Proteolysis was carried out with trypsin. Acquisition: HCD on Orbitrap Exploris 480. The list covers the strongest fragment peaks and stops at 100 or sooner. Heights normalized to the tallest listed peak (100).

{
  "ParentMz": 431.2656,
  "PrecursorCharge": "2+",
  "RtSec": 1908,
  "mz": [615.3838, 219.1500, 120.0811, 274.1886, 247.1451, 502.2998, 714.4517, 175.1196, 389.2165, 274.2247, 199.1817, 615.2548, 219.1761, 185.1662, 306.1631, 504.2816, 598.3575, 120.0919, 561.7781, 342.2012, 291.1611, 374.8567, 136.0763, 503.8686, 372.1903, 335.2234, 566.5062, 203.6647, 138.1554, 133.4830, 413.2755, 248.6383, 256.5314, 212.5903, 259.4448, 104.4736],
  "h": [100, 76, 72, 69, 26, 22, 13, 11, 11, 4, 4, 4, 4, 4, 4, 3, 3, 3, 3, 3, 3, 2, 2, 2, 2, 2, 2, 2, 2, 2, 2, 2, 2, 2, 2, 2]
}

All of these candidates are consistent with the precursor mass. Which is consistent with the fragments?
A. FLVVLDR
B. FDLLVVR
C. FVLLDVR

Candidate C, FVLLDVR.

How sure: very strong, 99%
Labelled peaks: 120.08 [immonium F] | 175.12 [y1] | 219.15 [a2] | 247.15 [b2] | 274.19 [y2] | 342.20 [int LLD] | 372.19 [y3-NH3] | 389.22 [y3] | 502.30 [y4] | 598.36 [y5-NH3] | 615.38 [y5] | 714.45 [y6]